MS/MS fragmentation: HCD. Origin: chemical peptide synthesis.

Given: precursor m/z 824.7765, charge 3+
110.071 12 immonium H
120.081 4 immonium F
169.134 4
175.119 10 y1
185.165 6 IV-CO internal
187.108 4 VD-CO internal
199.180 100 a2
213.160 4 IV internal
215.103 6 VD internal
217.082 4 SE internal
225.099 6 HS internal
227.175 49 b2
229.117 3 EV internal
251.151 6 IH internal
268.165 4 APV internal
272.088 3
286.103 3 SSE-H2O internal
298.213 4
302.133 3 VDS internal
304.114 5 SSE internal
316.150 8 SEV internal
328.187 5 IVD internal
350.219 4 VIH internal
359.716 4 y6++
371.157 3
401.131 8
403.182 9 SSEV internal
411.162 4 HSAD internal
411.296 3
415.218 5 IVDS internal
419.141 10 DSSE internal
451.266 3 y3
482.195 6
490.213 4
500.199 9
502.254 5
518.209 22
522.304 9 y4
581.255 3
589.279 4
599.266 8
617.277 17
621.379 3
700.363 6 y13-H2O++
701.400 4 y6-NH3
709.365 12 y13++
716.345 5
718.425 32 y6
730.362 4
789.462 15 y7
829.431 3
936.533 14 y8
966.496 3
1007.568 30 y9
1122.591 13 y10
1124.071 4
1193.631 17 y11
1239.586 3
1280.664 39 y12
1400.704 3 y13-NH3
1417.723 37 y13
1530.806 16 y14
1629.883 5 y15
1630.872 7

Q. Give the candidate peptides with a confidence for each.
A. IIVDSSEVVIHSADAFAPVAYLR 99%

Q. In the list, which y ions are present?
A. y1, y3, y4, y6, y7, y8, y9, y10, y11, y12, y13, y14 and y15.

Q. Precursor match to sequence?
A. From the calculated m/z, 824.7760, an error of +0.7 ppm follows.

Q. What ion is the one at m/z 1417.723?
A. The annotation at m/z 1417.723 is y13, which stands for the last 13 residues (HSADAFAPVAYLR), charge 1+.

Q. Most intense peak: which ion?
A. The peak at m/z 199.180 is assigned to a2, which represents the first 2 residues (II), charge 1+, minus CO.